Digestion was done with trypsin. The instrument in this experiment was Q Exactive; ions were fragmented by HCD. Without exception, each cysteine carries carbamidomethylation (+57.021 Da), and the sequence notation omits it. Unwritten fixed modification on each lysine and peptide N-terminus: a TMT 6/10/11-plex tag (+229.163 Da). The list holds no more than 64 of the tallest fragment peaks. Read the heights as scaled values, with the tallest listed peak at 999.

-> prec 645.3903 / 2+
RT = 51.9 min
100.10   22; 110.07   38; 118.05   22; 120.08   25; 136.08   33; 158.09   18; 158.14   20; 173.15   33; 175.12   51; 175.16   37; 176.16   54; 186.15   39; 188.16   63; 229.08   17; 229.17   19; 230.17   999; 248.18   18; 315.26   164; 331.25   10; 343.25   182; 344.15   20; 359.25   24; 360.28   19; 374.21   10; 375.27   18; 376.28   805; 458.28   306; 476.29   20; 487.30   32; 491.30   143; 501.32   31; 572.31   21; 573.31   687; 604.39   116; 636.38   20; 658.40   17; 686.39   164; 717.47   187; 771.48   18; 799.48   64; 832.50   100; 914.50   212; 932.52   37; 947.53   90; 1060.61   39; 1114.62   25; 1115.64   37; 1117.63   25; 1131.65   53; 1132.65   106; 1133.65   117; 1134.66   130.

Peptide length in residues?
The peptide has 7 residues.

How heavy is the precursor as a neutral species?
The m/z less the proton mass (1.00728), all multiplied by 2, is 1288.766 Da.

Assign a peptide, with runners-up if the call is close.
- IDDILDK - strong, 85%
- IDDLIDK - very weak, 15%
The I/L forms fit the peaks equally well.

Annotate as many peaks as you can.
230.17,intact tag
315.26,a1
343.25,b1
344.15,int DDI
359.25,y1-NH3
376.28,y1
458.28,b2
491.30,y2
573.31,b3
604.39,y3
636.38,prec-H2O++
658.40,a4
686.39,b4
717.47,y4
771.48,a5
799.48,b5
832.50,y5
914.50,b6
947.53,y6

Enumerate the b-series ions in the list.
b1, b2, b3, b4, b5 and b6.